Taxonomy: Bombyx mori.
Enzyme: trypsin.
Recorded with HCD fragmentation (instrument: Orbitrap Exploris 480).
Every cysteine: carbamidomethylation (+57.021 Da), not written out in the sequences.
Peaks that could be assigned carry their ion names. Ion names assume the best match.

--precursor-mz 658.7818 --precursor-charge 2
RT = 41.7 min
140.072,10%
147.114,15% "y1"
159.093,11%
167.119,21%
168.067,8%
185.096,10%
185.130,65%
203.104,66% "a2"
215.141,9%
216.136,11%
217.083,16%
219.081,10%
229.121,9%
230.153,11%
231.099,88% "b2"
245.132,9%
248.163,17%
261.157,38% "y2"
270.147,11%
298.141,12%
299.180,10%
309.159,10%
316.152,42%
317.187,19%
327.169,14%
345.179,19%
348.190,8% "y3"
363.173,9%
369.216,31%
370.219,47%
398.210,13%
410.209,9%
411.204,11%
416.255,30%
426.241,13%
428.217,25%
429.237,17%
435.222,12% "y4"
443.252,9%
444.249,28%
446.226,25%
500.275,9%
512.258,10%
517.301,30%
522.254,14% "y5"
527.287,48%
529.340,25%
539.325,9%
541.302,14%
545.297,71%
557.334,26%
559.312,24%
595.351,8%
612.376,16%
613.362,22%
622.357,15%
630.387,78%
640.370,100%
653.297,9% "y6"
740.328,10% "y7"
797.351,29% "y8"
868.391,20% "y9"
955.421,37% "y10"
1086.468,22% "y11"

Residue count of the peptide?
The peptide has 13 residues.

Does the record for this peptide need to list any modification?
No, none to report.

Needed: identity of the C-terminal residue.
K, that is, lysine.

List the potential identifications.
TEMSAGSMSSSNK
Probability correct: 99%
Alternative assignments: none

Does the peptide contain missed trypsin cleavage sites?
No.

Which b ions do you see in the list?
b2.

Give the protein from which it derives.
Low molecular mass lipoprotein 4 (LP4, Q00801), residues 19 to 31.

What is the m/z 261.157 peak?
m/z 261.157 is due to y2, that is, the last 2 residues (NK), charge 1+.